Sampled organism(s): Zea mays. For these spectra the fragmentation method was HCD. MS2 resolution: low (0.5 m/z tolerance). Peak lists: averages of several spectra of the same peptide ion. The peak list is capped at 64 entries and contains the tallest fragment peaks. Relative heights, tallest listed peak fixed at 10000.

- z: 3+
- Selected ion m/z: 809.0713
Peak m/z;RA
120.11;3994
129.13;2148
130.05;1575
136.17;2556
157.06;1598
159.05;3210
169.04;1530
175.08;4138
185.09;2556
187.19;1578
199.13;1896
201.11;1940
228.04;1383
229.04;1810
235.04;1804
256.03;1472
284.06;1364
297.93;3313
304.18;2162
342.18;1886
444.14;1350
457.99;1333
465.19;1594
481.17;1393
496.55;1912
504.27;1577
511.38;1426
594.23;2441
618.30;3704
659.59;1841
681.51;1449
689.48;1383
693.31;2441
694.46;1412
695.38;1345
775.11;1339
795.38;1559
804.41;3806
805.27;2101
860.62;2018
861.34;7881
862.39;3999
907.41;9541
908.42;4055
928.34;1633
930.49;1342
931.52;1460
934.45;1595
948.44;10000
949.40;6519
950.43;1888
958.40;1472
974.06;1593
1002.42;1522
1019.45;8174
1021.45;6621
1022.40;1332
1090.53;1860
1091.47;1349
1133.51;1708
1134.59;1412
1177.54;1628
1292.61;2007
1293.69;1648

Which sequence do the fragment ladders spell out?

The precursor m/z of 809.0713 at charge 3+ translates to a neutral mass of 2424.192 Da.

y ladder, read from the C-terminal end, beginning with water plus a proton (19.018):
y1 175.08: +156.06 = R
y2 304.18: +129.10 = E
y4 504.27: +200.09 = a gap consistent with A + E, or C + P, or L/I + S, or T + V
y5 618.30: +114.03 = N
y6 804.41: +186.11 = W
y7 861.34: +56.93 = G
y8 948.44: +87.10 = S
y9 1019.45: +71.01 = A
y10 1090.53: +71.08 = A
y11 1177.54: +87.01 = S
y12 1292.61: +115.07 = D
From the final y ion to the full peptide (MH+): 1132.59 = a gap of unknown composition

Starting from a proton (1.007), the b series reads from the N-terminus:
b2 229.04: +228.03 = a gap consistent with D + L/I, or E + V, or M + P, or N + N
b4 481.17: +252.13 = a gap consistent with D + H
b5 594.23: +113.06 = L/I
b6 693.31: +99.08 = V
b8 907.41: +214.10 = a gap consistent with D + V, or L/I + T
b10 1133.51: +226.10 = a gap consistent with E + P, or L/I + L/I

Combined: <228.03><252.13>LV<214.10><226.10>DSAASGWN<200.09>ER. These steps give only the mass of each gap. Mass does not tell L from I, so L stands for either.

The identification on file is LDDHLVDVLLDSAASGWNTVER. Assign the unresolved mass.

228.03 = LD (calculated 228.111)
252.13 = DH (calculated 252.086)
214.10 = DV (calculated 214.095)
226.10 = LL (calculated 226.168)
200.09 = TV (calculated 200.116)
Calculated mass 2424.192 Da; observed 2424.192 Da.

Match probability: 99%
Ions assigned:
157.06 → y1-H2O
159.05 → W immonium
175.08 → y1
201.11 → a2
229.04 → b2
297.93 → b5(2+)
304.18 → y2
481.17 → b4
504.27 → y4
594.23 → b5
618.30 → y5
693.31 → b6
694.46 → b6 M+1
804.41 → y6
805.27 → y6 M+1
861.34 → y7
862.39 → y7 M+1
907.41 → b8
908.42 → b8 M+1
948.44 → y8
949.40 → y8 M+1
1002.42 → y9-NH3 or b9-H2O
1019.45 → y9
1090.53 → y10
1091.47 → y10 M+1
1133.51 → b10
1134.59 → b10 M+1
1177.54 → y11
1292.61 → y12
1293.69 → y12 M+1